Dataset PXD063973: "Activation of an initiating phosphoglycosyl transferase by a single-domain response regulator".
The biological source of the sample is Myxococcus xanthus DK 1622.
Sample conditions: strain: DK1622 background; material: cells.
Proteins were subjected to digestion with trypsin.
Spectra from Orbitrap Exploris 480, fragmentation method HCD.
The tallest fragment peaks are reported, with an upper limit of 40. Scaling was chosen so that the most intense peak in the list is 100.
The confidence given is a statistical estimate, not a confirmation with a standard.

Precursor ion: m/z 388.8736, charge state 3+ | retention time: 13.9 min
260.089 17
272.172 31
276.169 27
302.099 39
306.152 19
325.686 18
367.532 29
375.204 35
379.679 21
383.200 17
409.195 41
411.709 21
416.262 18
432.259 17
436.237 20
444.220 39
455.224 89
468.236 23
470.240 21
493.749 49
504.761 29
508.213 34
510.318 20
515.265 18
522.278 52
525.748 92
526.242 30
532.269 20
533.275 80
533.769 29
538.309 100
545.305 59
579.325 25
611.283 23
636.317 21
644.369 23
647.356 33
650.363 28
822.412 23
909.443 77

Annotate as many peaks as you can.
- 432.259: y3 +ERK
- 579.325: y4 +F
- 650.363: y5 +A
- 325.686: y5²⁺
- 383.200: y6²⁺ +D
- 822.412: y7 +G
- 411.709: y7²⁺
- 909.443: y8 +S
- 455.224: y8²⁺
- 504.761: y9²⁺ +V
- 533.275: y10²⁺ +G
- 260.089: internal SGD

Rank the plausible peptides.
- VGVSGDAFERK (99%)

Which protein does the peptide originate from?
Adventurous gliding motility protein AgmK (agmK, Q1D2V1), residues 2011 to 2021.

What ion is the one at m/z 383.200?
Peak at m/z 383.200, assigned y6²⁺: the last 6 residues (DAFERK), charge 2+.